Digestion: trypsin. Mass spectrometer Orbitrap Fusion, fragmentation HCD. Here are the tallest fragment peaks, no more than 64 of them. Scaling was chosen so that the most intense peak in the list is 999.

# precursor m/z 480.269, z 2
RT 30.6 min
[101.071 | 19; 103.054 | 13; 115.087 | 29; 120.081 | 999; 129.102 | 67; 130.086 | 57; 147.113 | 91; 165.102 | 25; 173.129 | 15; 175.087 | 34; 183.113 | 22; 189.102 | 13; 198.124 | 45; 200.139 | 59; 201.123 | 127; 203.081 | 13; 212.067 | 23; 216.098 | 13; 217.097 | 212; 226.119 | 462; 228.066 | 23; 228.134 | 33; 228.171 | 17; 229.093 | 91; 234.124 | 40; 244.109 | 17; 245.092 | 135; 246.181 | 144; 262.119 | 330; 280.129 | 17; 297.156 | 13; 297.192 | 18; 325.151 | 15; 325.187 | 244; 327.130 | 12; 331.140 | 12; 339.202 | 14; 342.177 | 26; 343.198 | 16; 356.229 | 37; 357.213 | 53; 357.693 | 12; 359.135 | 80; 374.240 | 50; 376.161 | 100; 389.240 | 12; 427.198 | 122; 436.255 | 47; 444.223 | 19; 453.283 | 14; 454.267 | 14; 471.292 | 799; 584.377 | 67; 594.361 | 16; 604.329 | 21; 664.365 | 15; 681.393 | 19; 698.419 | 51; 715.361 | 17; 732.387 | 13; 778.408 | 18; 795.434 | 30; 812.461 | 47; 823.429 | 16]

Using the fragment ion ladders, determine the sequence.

Precursor neutral mass is 958.523 Da (m/z 480.269, charge state 2+).

In the y series, reading runs from the C-terminus and begins at water plus a proton (19.018):
y1 147.113: +128.095 = K
y2 246.181: +99.068 = V
y3 374.240: +128.059 = Q
y4 471.292: +97.052 = P
y5 584.377: +113.085 = L/I
y6 698.419: +114.042 = N
y7 812.461: +114.042 = N
Taking the last y ion from MH+ leaves 147.07 = F

b-ion series, N-terminus onward, starting at 1.007 (a proton):
b2 262.119: +261.112 = tentatively F + N, order unknown
b3 376.161: +114.042 = N

The peptide assignment is FNNIPQVK, for which the calculated mass is 958.524 Da. The ladders do not distinguish L from I.

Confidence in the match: near certain
Fragment annotation: 101.07 = Imm-Q | 120.08 = Imm-F | 129.10 = y1-H2O | 130.09 = y1-NH3 | 147.11 = y1 | 198.12 = int PQ-CO | 200.14 = int NI-CO | 226.12 = int PQ | 228.13 = int NI | 228.17 = y2-H2O | 229.09 = int NN | 234.12 = a2 | 244.11 = b2-H2O | 245.09 = b2-NH3 | 246.18 = y2 | 262.12 = b2 | 325.19 = int NIP | 339.20 = int IPQ | 342.18 = int NNI | 356.23 = y3-H2O | 357.21 = y3-NH3 | 359.14 = b3-NH3 | 374.24 = y3 | 376.16 = b3 | 453.28 = y4-H2O | 454.27 = y4-NH3 | 471.29 = y4 | 584.38 = y5 | 681.39 = y6-NH3 | 698.42 = y6 | 795.43 = y7-NH3 | 812.46 = y7